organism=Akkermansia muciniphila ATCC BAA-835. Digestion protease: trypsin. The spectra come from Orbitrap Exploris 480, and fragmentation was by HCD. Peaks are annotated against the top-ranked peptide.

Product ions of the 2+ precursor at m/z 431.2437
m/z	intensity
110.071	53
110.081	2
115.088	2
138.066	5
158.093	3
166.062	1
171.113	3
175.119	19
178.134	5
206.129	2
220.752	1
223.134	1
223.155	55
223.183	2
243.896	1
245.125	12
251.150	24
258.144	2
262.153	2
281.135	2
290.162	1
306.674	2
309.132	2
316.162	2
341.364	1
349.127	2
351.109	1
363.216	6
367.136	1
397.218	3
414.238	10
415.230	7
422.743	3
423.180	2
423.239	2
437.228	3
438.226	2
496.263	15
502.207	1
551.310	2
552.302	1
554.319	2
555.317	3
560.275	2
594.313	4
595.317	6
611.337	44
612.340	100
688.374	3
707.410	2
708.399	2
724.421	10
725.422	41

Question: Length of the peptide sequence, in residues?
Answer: The peptide is 8 residues long.

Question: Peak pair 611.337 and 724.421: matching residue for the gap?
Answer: The residue matching the gap of 113.084 is leucine or isoleucine (L/I), residue mass 113.084.

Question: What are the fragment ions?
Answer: 175.119 y1, 554.319 y5, 611.337 y6, 724.421 y7, 251.150 b2, 158.093 y1-NH3, 594.313 y6-NH3, 290.162 b3-H2O, 223.155 a2, 171.113 IG internal, 309.132 GGGH internal, 110.071 immonium H

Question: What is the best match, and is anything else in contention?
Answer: HIGGGHKR 99%

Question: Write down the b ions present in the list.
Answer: b2.

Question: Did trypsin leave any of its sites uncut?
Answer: 1, on the C-terminal side of K7.

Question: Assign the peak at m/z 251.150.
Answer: The peak at m/z 251.150 is b2: the first 2 residues (HI), charge 1+.

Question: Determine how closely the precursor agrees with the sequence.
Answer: m/z calculated: 431.2437. Resulting error: -0.1 ppm.